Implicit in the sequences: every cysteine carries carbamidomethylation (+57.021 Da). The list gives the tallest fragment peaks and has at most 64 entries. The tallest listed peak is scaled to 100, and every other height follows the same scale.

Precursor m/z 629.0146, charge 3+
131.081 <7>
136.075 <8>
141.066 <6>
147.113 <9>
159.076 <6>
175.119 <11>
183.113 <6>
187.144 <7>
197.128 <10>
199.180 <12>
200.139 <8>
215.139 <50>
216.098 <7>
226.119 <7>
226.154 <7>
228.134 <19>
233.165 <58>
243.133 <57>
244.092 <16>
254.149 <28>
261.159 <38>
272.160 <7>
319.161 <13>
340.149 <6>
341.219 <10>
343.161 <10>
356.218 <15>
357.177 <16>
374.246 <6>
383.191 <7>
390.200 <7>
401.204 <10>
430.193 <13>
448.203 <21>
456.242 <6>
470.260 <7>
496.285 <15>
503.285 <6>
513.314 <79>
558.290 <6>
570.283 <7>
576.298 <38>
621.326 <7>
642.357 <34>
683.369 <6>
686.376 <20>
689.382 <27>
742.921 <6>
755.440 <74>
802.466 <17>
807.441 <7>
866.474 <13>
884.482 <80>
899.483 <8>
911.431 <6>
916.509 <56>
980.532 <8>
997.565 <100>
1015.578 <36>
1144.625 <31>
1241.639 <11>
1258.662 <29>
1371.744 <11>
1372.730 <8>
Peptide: GTIEILNEVNLIKEGDK
Reliability: 0.99
Not ruled out: none
Calculated mass: 1884.0204 Da | Share of listed intensity explained: 61% | Source protein: 60S acidic ribosomal protein P0 (MEDL_26391, A0A8S3RZZ6) | Taxon: Mytilus edulis | Observed mass: 1884.022 Da
Fragment ions: a2 at 131.081; b2-H2O at 141.066; y1 at 147.113; b2 at 159.076; internal TI-CO at 187.144; internal TI-H2O at 197.128; internal LN-CO at 200.139; internal TI at 215.139; internal NE-CO at 216.098; internal LN at 228.134; internal IE at 243.133; internal NE at 244.092; b3-H2O at 254.149; b3 at 272.160; y3 at 319.161; internal ILN at 341.219; internal NEV at 343.161; internal IEI at 356.218; internal LNE at 357.177; b4-H2O at 383.191; b4 at 401.204; y4-H2O at 430.193; y4 at 448.203; internal LNEV at 456.242; internal EILN at 470.260; y5-H2O at 558.290; y5 at 576.298; y11-NH3^2 at 621.326; y12^2 at 686.376; y6 at 689.382; y13^2 at 742.921; y7 at 802.466; y14^2 at 807.441; y8-NH3 at 899.483; y8 at 916.509; y9-H2O at 997.565; y9 at 1015.578; y10 at 1144.625; y11-NH3 at 1241.639; y11 at 1258.662; y12 at 1371.744

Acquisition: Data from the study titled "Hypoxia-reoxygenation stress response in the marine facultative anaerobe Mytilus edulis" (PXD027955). The sample was sourced from Mytilus edulis. Sample conditions: material: digestive gland mitochondria; extract: phosphoprotein enrichment; treatment: hypoxia-reoxygenation (10 min anoxia, 15 min reoxygenation). Protease: trypsin. MS/MS acquired on Q Exactive.